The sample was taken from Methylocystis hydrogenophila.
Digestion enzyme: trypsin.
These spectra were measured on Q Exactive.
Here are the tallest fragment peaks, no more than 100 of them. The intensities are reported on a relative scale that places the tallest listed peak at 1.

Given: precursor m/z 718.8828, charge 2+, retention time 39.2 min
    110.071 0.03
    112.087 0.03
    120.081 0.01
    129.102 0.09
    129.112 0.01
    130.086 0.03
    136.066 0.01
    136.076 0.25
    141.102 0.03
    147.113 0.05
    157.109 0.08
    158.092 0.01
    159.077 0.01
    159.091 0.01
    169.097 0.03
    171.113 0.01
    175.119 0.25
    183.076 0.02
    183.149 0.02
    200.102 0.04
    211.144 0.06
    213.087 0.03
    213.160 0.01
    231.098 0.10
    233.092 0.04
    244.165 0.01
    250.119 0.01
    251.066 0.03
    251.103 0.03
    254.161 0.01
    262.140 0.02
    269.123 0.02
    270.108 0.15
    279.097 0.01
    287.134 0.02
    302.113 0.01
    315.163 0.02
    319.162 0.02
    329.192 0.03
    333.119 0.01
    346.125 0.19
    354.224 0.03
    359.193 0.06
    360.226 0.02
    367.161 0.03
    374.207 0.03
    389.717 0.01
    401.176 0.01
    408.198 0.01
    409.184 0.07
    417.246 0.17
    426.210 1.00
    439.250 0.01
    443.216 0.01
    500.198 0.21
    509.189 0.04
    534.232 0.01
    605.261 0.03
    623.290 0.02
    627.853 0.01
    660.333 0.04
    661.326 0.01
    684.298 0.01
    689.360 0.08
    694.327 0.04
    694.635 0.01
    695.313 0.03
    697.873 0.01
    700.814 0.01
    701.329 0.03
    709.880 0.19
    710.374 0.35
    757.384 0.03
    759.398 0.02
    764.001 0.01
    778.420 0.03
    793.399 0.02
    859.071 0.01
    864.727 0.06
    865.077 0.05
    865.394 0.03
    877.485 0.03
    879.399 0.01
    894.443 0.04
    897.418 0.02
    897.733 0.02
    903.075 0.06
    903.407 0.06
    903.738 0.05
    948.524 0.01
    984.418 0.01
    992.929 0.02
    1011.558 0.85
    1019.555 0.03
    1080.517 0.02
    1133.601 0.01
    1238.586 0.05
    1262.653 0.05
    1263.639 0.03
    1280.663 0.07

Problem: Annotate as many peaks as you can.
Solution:
175.119 y1
1011.558 y10
1280.663 y13
254.161 b2
426.210 b4
778.420 b8
389.717 b8++
877.485 b9
439.250 b9++
948.524 b10
1019.555 b11
1133.601 b12
1262.653 b13
157.109 y1-H2O
158.092 y1-NH3
287.134 y2-NH3
401.176 y3-NH3
1263.639 y13-NH3
408.198 b4-H2O
409.184 b4-NH3
129.112 a1
709.880 parent-H2O++
710.374 parent-NH3++
141.102 internal PA-CO
169.097 internal PA
171.113 internal VA
213.087 internal DP
213.160 internal IV
270.108 internal PGD
367.161 internal PGDP
112.087 imm(R-NH3)

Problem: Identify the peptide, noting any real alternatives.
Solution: RPGDPAAIVAANER (confidence 0.99)

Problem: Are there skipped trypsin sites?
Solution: It has none.

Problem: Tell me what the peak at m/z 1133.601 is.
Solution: The peak at m/z 1133.601 is assigned to b12, which represents the first 12 residues (RPGDPAAIVAAN), charge 1+.

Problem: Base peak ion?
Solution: Ion b4 is the peak at m/z 426.210: the first 4 residues (RPGD), charge 1+.

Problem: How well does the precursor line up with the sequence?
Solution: The deviation from the calculated m/z of 718.8839 is -1.5 ppm.